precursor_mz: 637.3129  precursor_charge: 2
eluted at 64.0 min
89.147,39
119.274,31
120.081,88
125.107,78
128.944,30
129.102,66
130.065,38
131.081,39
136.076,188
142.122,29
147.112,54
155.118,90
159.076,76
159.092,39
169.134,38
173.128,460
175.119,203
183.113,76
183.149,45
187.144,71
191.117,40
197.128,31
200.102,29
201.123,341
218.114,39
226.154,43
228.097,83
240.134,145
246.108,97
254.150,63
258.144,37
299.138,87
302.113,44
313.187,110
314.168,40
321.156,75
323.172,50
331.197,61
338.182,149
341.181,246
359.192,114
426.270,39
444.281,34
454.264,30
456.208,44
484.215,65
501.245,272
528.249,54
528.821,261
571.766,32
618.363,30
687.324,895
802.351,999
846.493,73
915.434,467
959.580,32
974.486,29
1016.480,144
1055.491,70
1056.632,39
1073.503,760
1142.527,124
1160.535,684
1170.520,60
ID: LSGTIDWYYR (high, 99%)
Modifications: none
Theoretical neutral mass: 1272.6139 Da
Error: -2.1 ppm
Matched intensity: 79%
Cleavages seen: 9 of 9
Organism: Segatella baroniae
Ions assigned: 131.08 internal-GT-CO, 136.08 Imm-Y, 159.08 internal-GT, 159.09 Imm-W, 173.13 a2, 175.12 y1, 183.11 b2-H2O, 201.12 b2, 228.10 internal-SGT-H2O, 240.13 b3-H2O, 246.11 internal-SGT, 258.14 b3, 302.11 internal-DW, 321.16 y2-NH3, 331.20 a4, 338.18 y2, 341.18 b4-H2O, 359.19 b4, 454.26 b5-H2O, 484.22 y3-NH3, 501.25 y3, 528.25 y8-H2O++, 571.77 y9-H2O++, 687.32 y4, 802.35 y5, 915.43 y6, 1016.48 y7, 1055.49 y8-H2O, 1073.50 y8, 1142.53 y9-H2O, 1160.54 y9

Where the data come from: Species of origin: Segatella baroniae B14. The digest was prepared with trypsin. The instrument in this experiment was Q Exactive HF; ions were fragmented by HCD.